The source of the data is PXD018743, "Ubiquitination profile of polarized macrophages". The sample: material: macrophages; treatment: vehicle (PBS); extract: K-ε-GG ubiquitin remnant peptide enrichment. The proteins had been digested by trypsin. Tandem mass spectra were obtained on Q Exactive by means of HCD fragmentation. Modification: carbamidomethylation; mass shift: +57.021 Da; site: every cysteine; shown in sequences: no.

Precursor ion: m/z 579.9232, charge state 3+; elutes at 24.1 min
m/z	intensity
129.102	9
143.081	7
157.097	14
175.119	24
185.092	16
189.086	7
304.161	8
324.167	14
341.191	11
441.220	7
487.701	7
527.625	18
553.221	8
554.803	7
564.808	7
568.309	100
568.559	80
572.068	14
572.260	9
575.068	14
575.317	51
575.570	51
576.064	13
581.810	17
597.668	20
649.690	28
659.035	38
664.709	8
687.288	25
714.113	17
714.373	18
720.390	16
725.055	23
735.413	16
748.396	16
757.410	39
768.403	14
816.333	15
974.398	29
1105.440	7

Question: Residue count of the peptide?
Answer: 14 residues in total.

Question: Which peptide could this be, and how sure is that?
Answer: STK[GG]TTMGTEDMHER
Confidence in the match: secure

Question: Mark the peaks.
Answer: 175.119 (y1), 189.086 (b2), 304.161 (y2), 441.220 (y3), 487.701 (y8²⁺), 553.221 (y9²⁺), 572.260 (y4), 687.288 (y5), 816.333 (y6), 974.398 (y8), 1105.440 (y9)

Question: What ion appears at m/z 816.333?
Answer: At m/z 816.333: y6, corresponding to the last 6 residues (EDMHER), charge 1+.

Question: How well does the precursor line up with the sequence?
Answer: Against the calculated m/z of 579.9225, the error is +1.1 ppm.